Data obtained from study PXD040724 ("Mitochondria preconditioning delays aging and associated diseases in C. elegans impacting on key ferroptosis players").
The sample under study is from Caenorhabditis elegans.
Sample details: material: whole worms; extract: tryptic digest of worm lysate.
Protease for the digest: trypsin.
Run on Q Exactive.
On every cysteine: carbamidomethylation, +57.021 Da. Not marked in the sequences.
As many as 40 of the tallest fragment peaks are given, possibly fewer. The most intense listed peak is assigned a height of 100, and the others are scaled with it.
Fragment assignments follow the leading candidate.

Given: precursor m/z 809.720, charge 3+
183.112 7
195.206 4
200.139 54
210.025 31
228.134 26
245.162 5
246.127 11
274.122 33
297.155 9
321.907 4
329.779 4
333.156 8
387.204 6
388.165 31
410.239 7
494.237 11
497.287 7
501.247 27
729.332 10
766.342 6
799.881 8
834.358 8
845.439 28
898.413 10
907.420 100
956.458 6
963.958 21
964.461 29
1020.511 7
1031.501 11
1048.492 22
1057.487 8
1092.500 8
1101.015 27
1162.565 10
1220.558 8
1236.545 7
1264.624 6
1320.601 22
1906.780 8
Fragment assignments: a2+ (200.139), b2+ (228.134), int IC-CO (246.127), int IC (274.122), int ICL (387.204), b3+ (388.165), int PTSAH (494.237), b4+ (501.247), y14++ (729.332), y18-H2O++ (898.413), y18++ (907.420), y19++ (963.958), y19++ iso1 (964.461), y20++ (1020.511), y10+ (1048.492), y13+ (1320.601)
Leading candidate: NICLIPTSAHGTNPASAQMANMK
Conf.: 0.90
Other contenders: none
Formula: C100H167N31O33S3
Intensity explained: 64%
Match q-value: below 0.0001
Protein match: Glycine cleavage system P protein (gldc-1, Q21962)
Residues: 619-641
Taxon: Caenorhabditis elegans
Measured neutral mass: 2426.138 Da